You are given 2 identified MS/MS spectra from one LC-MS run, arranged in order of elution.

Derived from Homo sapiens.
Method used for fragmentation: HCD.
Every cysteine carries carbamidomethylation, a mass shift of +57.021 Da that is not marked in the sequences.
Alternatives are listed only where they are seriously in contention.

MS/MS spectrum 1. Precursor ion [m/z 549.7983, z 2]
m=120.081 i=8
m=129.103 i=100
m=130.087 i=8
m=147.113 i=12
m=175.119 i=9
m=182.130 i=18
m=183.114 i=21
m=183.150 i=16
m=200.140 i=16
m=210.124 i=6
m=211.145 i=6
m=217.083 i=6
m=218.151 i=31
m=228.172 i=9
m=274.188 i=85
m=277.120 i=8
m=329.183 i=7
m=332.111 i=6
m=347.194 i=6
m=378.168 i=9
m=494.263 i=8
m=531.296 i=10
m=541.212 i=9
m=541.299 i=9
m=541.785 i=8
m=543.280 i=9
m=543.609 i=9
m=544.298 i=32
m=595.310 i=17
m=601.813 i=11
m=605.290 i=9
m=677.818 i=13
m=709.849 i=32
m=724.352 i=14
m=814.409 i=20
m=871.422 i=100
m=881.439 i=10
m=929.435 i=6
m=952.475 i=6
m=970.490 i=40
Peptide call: KVFETFEAK
Estimated probability: 99%
Modified residues: none
Calculated monoisotopic mass: 1097.5757 Da
Intensity explained: 54%
Marked peaks:
120.08	Imm-F
129.10	y1-H2O
130.09	y1-NH3
147.11	y1
200.14	y2-H2O
211.15	b2-NH3
218.15	y2
228.17	b2
329.18	y3-H2O
347.19	y3
378.17	int. FET
494.26	y4
595.31	y5
724.35	y6
871.42	y7
881.44	b7
952.48	b8
970.49	y8

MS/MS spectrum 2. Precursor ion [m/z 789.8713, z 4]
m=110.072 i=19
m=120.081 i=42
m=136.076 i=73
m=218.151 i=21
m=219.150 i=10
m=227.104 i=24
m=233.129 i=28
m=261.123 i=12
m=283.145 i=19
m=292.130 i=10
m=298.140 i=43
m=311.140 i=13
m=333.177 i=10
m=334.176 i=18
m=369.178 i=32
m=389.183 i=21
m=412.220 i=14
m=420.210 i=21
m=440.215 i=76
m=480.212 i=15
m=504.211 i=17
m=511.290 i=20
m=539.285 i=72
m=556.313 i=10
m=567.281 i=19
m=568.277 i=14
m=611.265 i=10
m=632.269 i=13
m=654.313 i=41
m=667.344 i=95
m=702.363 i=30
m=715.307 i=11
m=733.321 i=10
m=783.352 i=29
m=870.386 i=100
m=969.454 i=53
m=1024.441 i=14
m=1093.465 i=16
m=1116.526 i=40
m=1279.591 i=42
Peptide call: PEAAAVQPYQDQTYQSVYFVSESFSDAK via the M+1 peak
Estimated probability: 90%
Modified residues: none
Calculated monoisotopic mass: 3154.4407 Da
Intensity explained: 89%
Marked peaks:
120.08	Imm-F
136.08	Imm-Y
218.15	y2
227.10	b2
233.13	int. PY-CO
261.12	int. PY
283.15	int. YF-CO
292.13	int. YQ
298.14	b3
311.14	int. YF
333.18	y3
334.18	int. FVS
369.18	b4
389.18	int. QPY
412.22	a5
420.21	y4
440.22	b5
480.21	int. TYQS
504.21	int. PYQD
511.29	a6
539.29	b6
567.28	y5
632.27	int. PYQDQ
654.31	y6
667.34	b7
733.32	int. PYQDQT
783.35	y7
870.39	y8
969.45	y9
1116.53	y10
1279.59	y11